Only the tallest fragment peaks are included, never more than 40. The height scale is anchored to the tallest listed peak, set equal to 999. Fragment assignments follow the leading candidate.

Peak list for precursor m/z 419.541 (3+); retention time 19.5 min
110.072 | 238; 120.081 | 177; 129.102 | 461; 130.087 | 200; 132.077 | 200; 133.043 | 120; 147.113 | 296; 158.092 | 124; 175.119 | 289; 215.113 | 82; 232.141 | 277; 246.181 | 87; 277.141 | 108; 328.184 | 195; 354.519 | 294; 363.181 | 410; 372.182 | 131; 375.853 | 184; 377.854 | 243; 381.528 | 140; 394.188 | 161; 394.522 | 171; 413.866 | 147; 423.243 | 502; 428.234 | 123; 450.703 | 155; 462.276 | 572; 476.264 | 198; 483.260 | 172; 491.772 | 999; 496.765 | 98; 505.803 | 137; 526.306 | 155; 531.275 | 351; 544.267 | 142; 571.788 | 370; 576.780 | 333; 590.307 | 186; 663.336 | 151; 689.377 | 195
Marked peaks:
- y1, 175.119
- y2, 232.141
- y3, 363.181
- y4, 476.264
- y5, 590.307
- y6, 689.377
- y7^2, 423.243
- y8^2, 491.772
- y8^3, 328.184
- y9^2, 571.788
- y9^3, 381.528
- y1-17, 158.092
- y2-17, 215.113
- y8-17^2, 483.260
- parent-17^3, 413.866
- H immonium, 110.072
- C(cam) immonium, 133.043
What it could be:
  NC[+57.0215]HRVNLMGR (confident, 99%)
Molecular formula: C49H85N21O14S2 | Monoisotopic mass: 1255.6026 Da | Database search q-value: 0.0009 | Stretches of unproven order: none

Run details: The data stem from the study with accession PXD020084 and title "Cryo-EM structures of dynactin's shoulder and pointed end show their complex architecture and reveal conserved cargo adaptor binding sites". The sample is from Homo sapiens. The proteins were cleaved with trypsin. The instrument in this experiment was Orbitrap Fusion Lumos.